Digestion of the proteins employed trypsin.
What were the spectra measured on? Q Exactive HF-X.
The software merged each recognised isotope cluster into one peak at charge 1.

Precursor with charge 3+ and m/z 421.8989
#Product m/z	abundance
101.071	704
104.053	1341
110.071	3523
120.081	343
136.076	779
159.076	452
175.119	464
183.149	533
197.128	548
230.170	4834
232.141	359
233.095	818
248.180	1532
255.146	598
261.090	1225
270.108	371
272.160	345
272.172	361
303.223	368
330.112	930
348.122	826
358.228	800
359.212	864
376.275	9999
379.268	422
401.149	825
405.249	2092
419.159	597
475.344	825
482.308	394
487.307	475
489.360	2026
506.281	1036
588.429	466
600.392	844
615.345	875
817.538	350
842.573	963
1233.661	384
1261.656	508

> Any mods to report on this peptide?
Yes, a TMT 6/10/11-plex tag on K9.

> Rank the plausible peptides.
MESALDQLK[TMT6plex] (very high, 99%)

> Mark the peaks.
imm. Q (101.071), imm. M (104.053), int SA (159.076), intact tag (230.170), a2+ (233.095), b2+ (261.090), int SAL (272.160), b3-H2O+ (330.112), b3+ (348.122), y1+ (376.275), b4-H2O+ (401.149), b4+ (419.159), y2+ (489.360), y3-NH3+ (600.392)

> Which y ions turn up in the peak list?
y1 and y2.

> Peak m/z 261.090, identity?
It is b2+ at m/z 261.090: the first 2 residues (ME), charge 1+.

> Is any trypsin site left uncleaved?
No missed cleavages.